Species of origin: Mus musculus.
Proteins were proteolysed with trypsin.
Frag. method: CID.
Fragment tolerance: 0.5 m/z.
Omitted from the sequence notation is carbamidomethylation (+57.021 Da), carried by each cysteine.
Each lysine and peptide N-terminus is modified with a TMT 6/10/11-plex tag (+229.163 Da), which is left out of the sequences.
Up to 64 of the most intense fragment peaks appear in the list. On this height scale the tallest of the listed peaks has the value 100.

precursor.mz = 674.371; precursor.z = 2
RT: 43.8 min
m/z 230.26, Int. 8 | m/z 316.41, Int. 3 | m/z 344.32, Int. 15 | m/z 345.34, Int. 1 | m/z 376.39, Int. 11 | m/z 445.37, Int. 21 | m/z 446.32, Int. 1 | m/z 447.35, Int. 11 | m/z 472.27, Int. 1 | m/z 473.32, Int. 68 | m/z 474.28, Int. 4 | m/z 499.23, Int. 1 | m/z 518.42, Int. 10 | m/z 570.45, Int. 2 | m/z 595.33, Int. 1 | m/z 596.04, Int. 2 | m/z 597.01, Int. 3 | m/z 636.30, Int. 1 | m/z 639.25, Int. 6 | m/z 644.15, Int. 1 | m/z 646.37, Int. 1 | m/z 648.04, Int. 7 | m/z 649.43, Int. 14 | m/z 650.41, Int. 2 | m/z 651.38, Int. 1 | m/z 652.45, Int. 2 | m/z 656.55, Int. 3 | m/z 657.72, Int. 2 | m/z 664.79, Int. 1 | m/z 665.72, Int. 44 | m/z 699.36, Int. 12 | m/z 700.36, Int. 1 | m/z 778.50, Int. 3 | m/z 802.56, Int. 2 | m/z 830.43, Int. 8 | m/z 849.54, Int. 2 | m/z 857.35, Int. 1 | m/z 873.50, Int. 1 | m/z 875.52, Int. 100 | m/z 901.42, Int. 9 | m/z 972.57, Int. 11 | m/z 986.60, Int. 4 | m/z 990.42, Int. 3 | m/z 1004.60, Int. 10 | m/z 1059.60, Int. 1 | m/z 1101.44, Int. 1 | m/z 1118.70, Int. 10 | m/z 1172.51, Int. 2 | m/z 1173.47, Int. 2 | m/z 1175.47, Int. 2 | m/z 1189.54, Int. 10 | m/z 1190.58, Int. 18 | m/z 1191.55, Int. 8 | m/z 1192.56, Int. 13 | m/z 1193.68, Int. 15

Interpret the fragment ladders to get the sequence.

Neutral mass 1346.727 Da (precursor m/z 674.371, 2+).

Series: y; read from: C-terminus; start: water plus a proton (19.018):
y1 376.39: +357.37 = K(+229.16)
y2 447.35: +70.96 = A
y3 518.42: +71.07 = A
y4 649.43: +131.01 = M
y5 778.50: +129.07 = E
y6 875.52: +97.02 = P
y7 1004.60: +129.08 = E
Last y -> MH+ (whole peptide): 343.13 = N with the terminal +229.16

b series read N-terminus first; origin at a proton (1.007):
b1 344.32: +343.31 = N with the terminal +229.16
b2 473.32: +129.00 = E
b4 699.36: +226.04 = a gap consistent with E + P, or L/I + L/I
b5 830.43: +131.07 = M
b6 901.42: +70.99 = A
b7 972.57: +71.15 = A
From the last b ion to the whole peptide (MH+, less water): 357.15 = K(+229.16)

Sequence matched: NEPEMAAK (theoretical mass 1346.727 Da).

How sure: 99%
Fragment annotation: y1 (376.39); y2 (447.35); y3 (518.42); y4 (649.43); y5 (778.50); y6 (875.52); y7 (1004.60); b1 (344.32); b2 (473.32); b4 (699.36); b5 (830.43); b6 (901.42); b7 (972.57); y7-H2O (986.60); a1 (316.41); a2 (445.37); precursor-H2O 2+ (665.72); b2 isotope (474.28); y4 isotope (650.41); b4 isotope (700.36)